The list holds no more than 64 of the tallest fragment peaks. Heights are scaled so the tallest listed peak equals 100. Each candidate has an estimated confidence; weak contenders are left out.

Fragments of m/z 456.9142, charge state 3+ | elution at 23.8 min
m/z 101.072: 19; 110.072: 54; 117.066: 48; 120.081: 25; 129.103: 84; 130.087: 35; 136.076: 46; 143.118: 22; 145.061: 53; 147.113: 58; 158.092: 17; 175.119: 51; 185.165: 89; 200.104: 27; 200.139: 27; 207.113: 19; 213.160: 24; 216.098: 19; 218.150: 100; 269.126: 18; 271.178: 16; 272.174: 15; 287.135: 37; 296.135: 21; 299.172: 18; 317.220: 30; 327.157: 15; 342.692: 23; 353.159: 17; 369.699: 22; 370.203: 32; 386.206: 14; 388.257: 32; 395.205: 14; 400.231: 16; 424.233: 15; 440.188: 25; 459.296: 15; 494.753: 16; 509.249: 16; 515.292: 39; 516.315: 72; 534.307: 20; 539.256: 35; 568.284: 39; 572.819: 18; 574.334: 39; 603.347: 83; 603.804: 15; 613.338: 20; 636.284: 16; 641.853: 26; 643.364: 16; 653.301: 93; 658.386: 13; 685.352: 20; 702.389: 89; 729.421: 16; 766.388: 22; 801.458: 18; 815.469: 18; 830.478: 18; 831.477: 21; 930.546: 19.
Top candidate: SGGTHVNISGAAVAK
Assignment confidence: 99%
Modified residues: none | Elemental formula: C57H97N19O20 | Share of listed intensity explained: 52% | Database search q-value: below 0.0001 | Neutral mass: 1367.721 Da | Order taken from the database: S1-G2, G3-H5
Fragment annotation: 110.072: imm(H) | 117.066: a2+ | 129.103: y1-H2O+ | 130.087: y1-NH3+ | 145.061: b2+ | 147.113: y1+ | 200.104: internal GAA | 200.139: y2-H2O+ | 216.098: internal GGT | 218.150: y2+ | 287.135: internal SGAA | 296.135: internal GTH | 299.172: internal GAAV | 317.220: y3+ | 327.157: b7++ | 353.159: internal GGTH | 388.257: y4+ | 395.205: internal GTHV | 440.188: b5+ | 459.296: y5+ | 516.315: y6+ | 539.256: b6+ | 603.347: y7+ | 653.301: b7+ | 766.388: b8+ | 830.478: y9+

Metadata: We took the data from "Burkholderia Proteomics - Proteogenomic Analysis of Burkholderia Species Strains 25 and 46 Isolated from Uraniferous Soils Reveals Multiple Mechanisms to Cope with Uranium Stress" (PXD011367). The analysed material came from Burkholderia sp. H5.7(2011). Conditions of this sample: strain: SRS-46; genome: SAMN08567954; material: cells; treatment: uranyl nitrate; dose: 1000 µM uranium; time: 1 day; medium: 4 M medium with 0.04% yeast extract. For digestion, trypsin was used. These spectra were measured on Q Exactive.